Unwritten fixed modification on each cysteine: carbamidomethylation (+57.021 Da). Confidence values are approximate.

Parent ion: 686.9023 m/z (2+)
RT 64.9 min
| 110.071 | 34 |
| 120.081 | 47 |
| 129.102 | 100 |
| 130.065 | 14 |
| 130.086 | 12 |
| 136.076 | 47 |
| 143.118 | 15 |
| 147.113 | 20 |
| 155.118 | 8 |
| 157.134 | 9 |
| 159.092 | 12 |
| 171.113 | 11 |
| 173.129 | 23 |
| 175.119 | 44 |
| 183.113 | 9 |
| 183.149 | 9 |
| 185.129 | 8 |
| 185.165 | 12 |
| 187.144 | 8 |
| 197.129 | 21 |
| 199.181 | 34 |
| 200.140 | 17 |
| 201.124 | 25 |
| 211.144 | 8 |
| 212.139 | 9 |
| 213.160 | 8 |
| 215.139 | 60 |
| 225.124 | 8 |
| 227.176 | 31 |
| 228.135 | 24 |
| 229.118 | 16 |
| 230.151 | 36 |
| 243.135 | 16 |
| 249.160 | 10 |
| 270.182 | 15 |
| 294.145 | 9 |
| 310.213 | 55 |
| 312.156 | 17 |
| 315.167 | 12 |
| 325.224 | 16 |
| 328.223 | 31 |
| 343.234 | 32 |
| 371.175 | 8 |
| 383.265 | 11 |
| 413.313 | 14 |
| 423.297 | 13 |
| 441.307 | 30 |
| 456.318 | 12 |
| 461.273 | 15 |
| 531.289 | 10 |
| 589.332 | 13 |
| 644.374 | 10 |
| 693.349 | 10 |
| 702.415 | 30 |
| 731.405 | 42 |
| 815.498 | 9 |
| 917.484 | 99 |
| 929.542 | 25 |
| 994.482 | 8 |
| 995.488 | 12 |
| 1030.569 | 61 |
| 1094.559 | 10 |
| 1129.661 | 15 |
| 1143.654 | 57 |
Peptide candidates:
1) TKLIWSILQDR [99%]
Chemical formula: C63H105N17O17
Precursor error: +1.9 ppm
Explained intensity: 30%
Backbone bonds with an ion: 7 of 10
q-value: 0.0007
Order not fixed by the main ion series: T1-K2, L8-D10
Peaks accounted for: y(1) = 175.119, y(4) = 531.289, y(5) = 644.374, y(6) = 731.405, y(7) = 917.484, y(8) = 1030.569, y(9) = 1143.654, b(2) = 230.151, b(3) = 343.234, b(4) = 456.318, b(2)-H2O = 212.139, b(3)-H2O = 325.224, imm W = 159.092

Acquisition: Digestion: trypsin. Acquired on Orbitrap Exploris 480 with HCD.